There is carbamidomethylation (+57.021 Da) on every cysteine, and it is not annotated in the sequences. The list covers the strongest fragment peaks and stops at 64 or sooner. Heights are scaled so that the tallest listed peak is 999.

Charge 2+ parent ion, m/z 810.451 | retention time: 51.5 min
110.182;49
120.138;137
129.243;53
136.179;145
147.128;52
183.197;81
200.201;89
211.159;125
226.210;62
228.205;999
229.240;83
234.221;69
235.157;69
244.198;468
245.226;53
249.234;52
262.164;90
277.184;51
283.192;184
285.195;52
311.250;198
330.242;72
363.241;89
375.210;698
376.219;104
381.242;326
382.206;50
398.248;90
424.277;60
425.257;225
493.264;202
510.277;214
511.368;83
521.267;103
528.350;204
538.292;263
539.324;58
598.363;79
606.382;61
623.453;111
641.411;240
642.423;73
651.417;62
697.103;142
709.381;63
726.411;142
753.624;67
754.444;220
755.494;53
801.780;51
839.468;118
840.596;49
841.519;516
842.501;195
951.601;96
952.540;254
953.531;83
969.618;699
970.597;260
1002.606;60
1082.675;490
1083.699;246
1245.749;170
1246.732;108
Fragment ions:
| m/z | ion |
|---|---|
| 375.21 | b(3) |
| 952.54 | y(8)-NH3 |
Proposed sequence: LNFYIQSLLFHPK (prob. 60%)
Precursor neutral mass: 1618.887 Da

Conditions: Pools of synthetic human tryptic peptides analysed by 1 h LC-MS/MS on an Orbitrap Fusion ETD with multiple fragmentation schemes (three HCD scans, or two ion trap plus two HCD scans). Sample conditions: run type: standard. Method used for fragmentation: HCD. The peptides are synthetic standards.